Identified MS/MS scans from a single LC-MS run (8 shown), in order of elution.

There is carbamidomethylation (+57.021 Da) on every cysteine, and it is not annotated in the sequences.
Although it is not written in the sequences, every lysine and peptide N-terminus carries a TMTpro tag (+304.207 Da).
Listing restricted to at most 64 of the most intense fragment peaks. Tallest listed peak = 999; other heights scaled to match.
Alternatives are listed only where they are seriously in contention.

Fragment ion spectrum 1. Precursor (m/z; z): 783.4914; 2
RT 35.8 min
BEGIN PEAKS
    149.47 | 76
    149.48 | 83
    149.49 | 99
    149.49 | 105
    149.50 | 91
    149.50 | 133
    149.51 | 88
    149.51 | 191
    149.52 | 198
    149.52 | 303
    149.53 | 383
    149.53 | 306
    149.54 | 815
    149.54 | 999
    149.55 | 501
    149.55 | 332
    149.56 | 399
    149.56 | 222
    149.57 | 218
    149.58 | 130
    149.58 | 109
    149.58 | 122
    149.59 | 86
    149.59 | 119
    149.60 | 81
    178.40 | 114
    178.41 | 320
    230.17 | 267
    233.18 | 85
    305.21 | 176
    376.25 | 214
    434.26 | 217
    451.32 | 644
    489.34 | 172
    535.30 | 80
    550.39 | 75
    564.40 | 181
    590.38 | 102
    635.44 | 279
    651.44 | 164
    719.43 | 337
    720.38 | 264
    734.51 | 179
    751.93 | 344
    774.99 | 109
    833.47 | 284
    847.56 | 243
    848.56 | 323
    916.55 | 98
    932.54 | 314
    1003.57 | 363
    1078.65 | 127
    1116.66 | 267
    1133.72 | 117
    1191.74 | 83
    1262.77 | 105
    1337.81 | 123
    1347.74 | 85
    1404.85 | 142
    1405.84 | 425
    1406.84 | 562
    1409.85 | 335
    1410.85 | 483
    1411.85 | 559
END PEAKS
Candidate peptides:
1. AITEPVTVK	90%
Calculated monoisotopic mass: 1564.9685 Da | From protein: Proto-oncogene c-Rel (REL, Q04864)
Labelled peaks: 451.32: y1; 719.43: b4; 847.56: y5; 376.25: b1; 305.21: tag ion; 489.34: b2; 651.44: y3; 774.99: precursor-NH3++; 590.38: b3; 550.39: y2

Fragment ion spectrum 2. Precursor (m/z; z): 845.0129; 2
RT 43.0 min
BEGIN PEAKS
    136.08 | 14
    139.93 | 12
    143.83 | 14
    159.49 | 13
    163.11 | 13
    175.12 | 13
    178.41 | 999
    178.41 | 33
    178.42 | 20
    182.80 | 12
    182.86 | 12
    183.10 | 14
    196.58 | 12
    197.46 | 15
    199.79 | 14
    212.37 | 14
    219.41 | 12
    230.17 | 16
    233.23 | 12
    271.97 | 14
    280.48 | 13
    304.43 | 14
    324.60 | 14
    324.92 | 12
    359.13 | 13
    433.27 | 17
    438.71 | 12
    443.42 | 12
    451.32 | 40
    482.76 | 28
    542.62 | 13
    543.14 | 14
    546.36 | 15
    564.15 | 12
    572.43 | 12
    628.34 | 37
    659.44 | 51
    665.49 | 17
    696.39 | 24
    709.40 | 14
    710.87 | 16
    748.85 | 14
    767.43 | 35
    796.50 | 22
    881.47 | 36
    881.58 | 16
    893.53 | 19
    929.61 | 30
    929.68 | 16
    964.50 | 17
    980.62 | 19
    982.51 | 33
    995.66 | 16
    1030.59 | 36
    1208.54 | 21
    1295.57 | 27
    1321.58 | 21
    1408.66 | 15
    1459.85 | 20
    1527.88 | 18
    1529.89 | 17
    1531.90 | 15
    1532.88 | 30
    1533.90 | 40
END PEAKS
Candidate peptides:
1. QLLHLAEEK	90%
Calculated monoisotopic mass: 1688.0118 Da | From protein: Vigilin (HDLBP, Q00341)
Labelled peaks: 659.44: b3; 451.32: y1; 1030.59: y6; 796.50: b4; 980.62: b6; 893.53: y5; 433.27: b1; 546.36: b2; 709.40: y3

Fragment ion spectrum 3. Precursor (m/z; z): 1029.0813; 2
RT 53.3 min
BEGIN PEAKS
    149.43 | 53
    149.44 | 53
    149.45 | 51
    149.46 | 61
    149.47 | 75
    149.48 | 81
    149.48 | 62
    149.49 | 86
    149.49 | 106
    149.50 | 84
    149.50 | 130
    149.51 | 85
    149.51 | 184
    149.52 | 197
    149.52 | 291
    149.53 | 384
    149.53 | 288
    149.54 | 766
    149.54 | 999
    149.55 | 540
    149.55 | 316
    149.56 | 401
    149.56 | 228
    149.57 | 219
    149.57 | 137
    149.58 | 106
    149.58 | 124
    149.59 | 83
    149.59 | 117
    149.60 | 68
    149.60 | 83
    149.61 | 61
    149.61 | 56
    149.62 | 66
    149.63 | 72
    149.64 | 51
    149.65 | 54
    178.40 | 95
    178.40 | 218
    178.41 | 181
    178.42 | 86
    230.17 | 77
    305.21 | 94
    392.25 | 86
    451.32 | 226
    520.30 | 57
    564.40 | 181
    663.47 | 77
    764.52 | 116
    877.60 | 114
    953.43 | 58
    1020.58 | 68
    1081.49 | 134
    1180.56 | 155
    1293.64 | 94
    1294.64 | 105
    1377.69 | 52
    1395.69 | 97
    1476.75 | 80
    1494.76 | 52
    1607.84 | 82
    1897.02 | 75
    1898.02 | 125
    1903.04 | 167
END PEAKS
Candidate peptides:
1. SQGCSEQVLTVLK	99%
Calculated monoisotopic mass: 2056.1484 Da | From protein: DNA-dependent protein kinase catalytic subunit (PRKDC, P78527)
Labelled peaks: 451.32: y1; 564.40: y2; 1180.56: b8; 1081.49: b7; 764.52: y4; 877.60: y5; 1294.64: b9 iso1; 305.21: tag ion; 1293.64: b9; 392.25: b1; 663.47: y3; 1020.58: precursor-NH3++; 953.43: b6; 520.30: b2

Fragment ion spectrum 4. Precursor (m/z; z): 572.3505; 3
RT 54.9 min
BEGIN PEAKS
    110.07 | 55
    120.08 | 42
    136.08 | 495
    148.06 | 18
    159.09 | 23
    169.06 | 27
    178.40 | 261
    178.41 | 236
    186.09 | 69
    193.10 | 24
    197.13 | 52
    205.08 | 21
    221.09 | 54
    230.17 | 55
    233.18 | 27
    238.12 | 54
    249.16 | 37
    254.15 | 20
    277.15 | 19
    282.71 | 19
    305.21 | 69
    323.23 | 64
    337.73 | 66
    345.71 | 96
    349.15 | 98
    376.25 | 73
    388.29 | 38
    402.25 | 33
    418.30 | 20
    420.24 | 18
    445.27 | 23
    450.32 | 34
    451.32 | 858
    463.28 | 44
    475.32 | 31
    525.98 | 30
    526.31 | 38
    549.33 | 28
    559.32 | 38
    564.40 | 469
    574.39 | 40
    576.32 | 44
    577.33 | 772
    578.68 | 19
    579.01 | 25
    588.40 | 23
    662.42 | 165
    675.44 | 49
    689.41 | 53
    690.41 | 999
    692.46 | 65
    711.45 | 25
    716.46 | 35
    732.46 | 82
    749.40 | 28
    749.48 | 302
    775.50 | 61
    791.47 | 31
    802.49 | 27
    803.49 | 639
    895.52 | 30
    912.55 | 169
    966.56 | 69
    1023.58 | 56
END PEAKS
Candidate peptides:
1. ASNLLYGQLK	99%
Calculated monoisotopic mass: 1714.0275 Da | From protein: DnaJ homolog subfamily C member 10 (DNAJC10, Q8IXB1)
Labelled peaks: 690.41: b4; 451.32: y1; 577.33: b3; 803.49: b5; 136.08: imm. Y; 564.40: y2; 749.48: y4; 912.55: y5; 662.42: a4; 349.15: internal-YGQ; 732.46: y4-NH3; 376.25: b1; 186.09: internal-GQ; 966.56: b6; 305.21: tag ion; 692.46: y3; 775.50: a5; 1023.58: b7; 221.09: internal-YG; 675.44: y3-NH3; 463.28: b2; 559.32: b3-H2O; 249.16: internal-LY-CO; 895.52: y5-NH3; 549.33: a3; 193.10: internal-YG-CO; 445.27: b2-H2O; 277.15: internal-LY; 282.71: y2++

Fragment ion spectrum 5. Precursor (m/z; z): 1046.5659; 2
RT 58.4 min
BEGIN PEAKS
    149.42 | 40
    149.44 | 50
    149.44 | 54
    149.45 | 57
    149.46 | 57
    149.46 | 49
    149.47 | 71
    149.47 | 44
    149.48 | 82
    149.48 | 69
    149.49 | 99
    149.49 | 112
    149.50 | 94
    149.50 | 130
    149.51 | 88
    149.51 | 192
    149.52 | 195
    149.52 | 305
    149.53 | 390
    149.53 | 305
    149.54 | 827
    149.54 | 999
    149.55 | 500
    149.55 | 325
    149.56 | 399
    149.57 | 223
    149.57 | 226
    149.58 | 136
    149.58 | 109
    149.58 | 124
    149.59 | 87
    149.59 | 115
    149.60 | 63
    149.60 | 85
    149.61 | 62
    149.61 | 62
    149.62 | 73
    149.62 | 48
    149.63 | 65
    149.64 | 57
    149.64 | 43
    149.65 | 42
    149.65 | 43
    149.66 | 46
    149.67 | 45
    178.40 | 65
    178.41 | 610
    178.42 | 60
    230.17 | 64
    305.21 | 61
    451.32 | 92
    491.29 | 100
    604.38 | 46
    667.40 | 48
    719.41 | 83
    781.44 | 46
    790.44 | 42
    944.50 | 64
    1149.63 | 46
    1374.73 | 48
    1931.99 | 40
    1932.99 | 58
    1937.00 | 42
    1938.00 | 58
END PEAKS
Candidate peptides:
1. WIDATSGIYNSEK	90%
Calculated monoisotopic mass: 2091.1134 Da | From protein: LIM domain only protein 7 (LMO7, Q8WWI1)
Labelled peaks: 491.29: b1; 451.32: y1; 719.41: b3; 944.50: y5; 305.21: tag ion; 667.40: y3; 781.44: y4; 604.38: b2; 790.44: b4

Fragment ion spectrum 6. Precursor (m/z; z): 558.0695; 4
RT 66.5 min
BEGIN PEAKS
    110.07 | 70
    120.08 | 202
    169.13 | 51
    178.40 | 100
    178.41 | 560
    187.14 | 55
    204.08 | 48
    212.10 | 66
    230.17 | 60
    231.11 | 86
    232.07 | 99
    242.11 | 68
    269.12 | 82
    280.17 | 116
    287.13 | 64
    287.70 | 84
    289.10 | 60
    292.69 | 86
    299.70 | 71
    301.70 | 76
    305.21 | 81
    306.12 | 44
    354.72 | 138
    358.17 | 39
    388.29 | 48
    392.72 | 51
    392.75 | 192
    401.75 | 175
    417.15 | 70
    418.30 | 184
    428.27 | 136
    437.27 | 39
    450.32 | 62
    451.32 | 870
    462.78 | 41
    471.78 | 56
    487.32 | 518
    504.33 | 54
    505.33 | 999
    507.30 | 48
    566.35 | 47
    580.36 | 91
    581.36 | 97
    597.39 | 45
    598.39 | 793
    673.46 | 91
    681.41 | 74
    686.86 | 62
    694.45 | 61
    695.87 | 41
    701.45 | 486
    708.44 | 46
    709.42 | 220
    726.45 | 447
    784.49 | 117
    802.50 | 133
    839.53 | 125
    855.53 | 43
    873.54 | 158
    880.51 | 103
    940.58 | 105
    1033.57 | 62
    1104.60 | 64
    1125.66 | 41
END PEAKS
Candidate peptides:
1. LSPVTACAGQTLQFK	99%
Calculated monoisotopic mass: 2228.2484 Da | From protein: NHL repeat-containing protein 2 (NHLRC2, Q8NBF2)
Labelled peaks: 505.33: b2; 451.32: y1; 598.39: y2; 487.32: b2-H2O; 701.45: b4; 726.45: y3; 709.42: y3-NH3; 120.08: imm. F; 418.30: b1; 873.54: b6; 802.50: b5; 839.53: y4; 784.49: b5-H2O; 940.58: y5; 232.07: internal-AC; 581.36: y2-NH3; 673.46: a4; 269.12: internal-GQT-H2O; 305.21: tag ion; 299.70: y2++; 417.15: internal-CAGQ; 1104.60: b8; 287.13: internal-GQT; 1033.57: b7; 289.10: internal-CAG; 204.08: internal-AC-CO; 708.44: y3-H2O; 855.53: b6-H2O; 1125.66: y7; 358.17: internal-AGQT

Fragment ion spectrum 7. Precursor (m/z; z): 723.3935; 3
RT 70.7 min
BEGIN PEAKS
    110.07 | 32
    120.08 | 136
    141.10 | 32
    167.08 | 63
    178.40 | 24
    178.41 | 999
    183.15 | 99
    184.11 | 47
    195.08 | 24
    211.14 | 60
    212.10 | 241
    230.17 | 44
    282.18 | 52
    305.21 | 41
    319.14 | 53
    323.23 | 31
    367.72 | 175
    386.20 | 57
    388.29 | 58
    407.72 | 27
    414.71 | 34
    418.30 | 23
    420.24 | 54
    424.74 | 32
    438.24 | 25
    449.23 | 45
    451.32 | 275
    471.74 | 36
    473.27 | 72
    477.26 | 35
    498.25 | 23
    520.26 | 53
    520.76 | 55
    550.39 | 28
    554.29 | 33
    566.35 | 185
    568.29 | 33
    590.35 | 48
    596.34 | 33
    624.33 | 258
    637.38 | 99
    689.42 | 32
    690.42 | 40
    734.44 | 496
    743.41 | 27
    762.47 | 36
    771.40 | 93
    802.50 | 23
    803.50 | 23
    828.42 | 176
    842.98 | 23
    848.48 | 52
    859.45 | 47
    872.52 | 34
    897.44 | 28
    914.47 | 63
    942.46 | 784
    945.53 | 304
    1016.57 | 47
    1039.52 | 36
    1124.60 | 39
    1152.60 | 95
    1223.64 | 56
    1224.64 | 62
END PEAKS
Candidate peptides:
1. DGFFGNPLAPNPADK	99%
Calculated monoisotopic mass: 2167.1559 Da | From protein: Laminin subunit gamma-1 (LAMC1, P11047)
Labelled peaks: 942.46: b6; 734.44: y4; 945.53: y6; 451.32: y1; 624.33: b3; 212.10: internal-NP; 566.35: y2; 828.42: b5; 367.72: y4++; 120.08: imm. F; 183.15: internal-PL-CO; 637.38: y3; 1152.60: b8; 771.40: b4; 473.27: y6++; 914.47: a6; 1224.64: b9 iso1; 211.14: internal-PL; 1223.64: b9; 420.24: b1; 319.14: internal-FGN; 282.18: internal-PLA; 848.48: y5; 184.11: internal-NP-CO; 1016.57: y7; 305.21: tag ion; 1124.60: a8; 1039.52: b7; 477.26: b2; 596.34: a3; 424.74: y5++; 743.41: a4

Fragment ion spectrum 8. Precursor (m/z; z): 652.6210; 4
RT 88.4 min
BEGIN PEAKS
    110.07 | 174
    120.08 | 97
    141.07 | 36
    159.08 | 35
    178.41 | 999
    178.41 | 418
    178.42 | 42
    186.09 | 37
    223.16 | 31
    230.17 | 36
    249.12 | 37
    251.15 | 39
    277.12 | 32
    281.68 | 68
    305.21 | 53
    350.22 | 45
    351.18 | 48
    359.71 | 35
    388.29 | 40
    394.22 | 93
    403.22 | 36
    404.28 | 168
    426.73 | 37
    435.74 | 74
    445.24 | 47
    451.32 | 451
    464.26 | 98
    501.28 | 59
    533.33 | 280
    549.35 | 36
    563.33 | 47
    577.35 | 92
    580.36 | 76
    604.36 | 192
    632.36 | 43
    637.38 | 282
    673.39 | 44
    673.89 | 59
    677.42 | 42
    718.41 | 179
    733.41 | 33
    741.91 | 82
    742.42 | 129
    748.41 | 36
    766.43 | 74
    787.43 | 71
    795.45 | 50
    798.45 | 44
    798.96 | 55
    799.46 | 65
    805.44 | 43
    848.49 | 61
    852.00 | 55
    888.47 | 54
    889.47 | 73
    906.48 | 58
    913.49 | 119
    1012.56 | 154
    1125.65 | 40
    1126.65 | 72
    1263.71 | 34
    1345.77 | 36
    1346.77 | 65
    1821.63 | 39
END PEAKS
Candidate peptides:
1. VEANSTLLNVHIVFEGEK	99%
Calculated monoisotopic mass: 2606.4565 Da | From protein: Cysteine and histidine-rich domain-containing protein 1 (CHORDC1, Q9UHD1)
Labelled peaks: 451.32: y1; 637.38: y3; 533.33: b2; 604.36: b3; 718.41: b4; 110.07: imm. H; 404.28: b1; 1012.56: y6; 742.42: b11++ iso1; 913.49: y5; 464.26: internal-LNVH; 120.08: imm. F; 741.91: b11++; 580.36: y2; 766.43: y4; 787.43: b5-H2O; 281.68: y2-H2O++; 799.46: b12++ iso2; 906.48: b6; 798.96: b12++ iso1; 888.47: b6-H2O; 305.21: tag ion; 351.18: internal-NVH; 563.33: y7++; 350.22: internal-VHI; 798.45: b12++; 805.44: b5; 1125.65: y7; 251.15: internal-HI; 249.12: internal-FE-CO; 186.09: internal-AN; 1345.77: b10; 748.41: y4-H2O; 733.41: b11-NH3++; 277.12: internal-FE; 223.16: internal-HI-CO

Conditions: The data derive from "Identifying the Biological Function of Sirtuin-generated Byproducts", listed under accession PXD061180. The sample material stems from Homo sapiens. The study asks whether O-acetyl-ADP-ribose, a byproduct of sirtuin deacetylation, and related metabolites bind proteins. HCT116 cell lysates were treated with water or each metabolite, heated over a temperature gradient, and the soluble proteome was quantified in one TMTpro multiplex using a proteome integral solubility (PISA) assay. The runs are basic reversed-phase fractions of that single multiplex. Experimental condition: strain: HCT116; material: cell lysate; extract: soluble fraction after 48-58 °C heat gradient; multiplexed treatments: water control, O-acetyl-ADP-ribose, ADP-ribose, nicotinamide, NAD, AMP (1 mM each). The proteins had been digested by trypsin. Setup: Orbitrap Fusion Lumos, HCD.